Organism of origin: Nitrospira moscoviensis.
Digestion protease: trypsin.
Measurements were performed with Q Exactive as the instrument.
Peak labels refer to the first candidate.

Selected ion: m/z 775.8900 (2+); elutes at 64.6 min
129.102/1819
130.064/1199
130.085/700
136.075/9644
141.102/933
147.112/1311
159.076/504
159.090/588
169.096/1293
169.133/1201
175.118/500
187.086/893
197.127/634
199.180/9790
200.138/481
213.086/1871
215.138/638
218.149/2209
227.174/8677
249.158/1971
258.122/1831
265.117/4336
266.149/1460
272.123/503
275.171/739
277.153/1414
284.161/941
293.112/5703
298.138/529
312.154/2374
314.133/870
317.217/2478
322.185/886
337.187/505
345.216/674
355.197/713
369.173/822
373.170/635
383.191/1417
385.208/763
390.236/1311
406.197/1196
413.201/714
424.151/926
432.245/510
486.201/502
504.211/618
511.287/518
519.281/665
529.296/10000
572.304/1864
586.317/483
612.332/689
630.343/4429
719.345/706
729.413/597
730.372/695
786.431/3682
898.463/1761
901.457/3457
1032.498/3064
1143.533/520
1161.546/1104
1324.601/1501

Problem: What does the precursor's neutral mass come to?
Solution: The calculation (m/z − 1.00728) × 2 returns 1549.765 Da.

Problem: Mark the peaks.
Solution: 147.112 [y1 +K], 218.149 [y2 +A], 317.217 [y3 +V], 432.245 [y4 +D], 529.296 [y5 +P], 630.343 [y6 +T], 729.413 [y7 +V], 786.431 [y8 +G], 901.457 [y9 +D], 1032.498 [y10 +M], 1161.546 [y11 +E], 1324.601 [y12 +Y], 719.345 [y13^2 +L], 227.174 [b2 +IL], 390.236 [b3 +Y], 519.281 [b4 +E], 129.102 [y1-H2O], 130.085 [y1-NH3], 200.138 [y2-H2O], 511.287 [y5-H2O], 612.332 [y6-H2O], 385.208 [y8-NH3^2], 1143.533 [y11-H2O], 199.180 [a2], 213.086 [internal-PD], 249.158 [internal-LY-CO], 265.117 [internal-YE-CO], 272.123 [internal-DGV], 277.153 [internal-LY], 293.112 [internal-YE], 312.154 [internal-PDV], 314.133 [internal-TPD], 355.197 [internal-GVTP], 373.170 [internal-DGVT], 383.191 [internal-PDVA], 406.197 [internal-LYE], 413.201 [internal-VTPD], 424.151 [internal-YEM], 136.075 [imm Y]

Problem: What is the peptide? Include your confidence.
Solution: ILYEMDGVTPDVAK, 0.99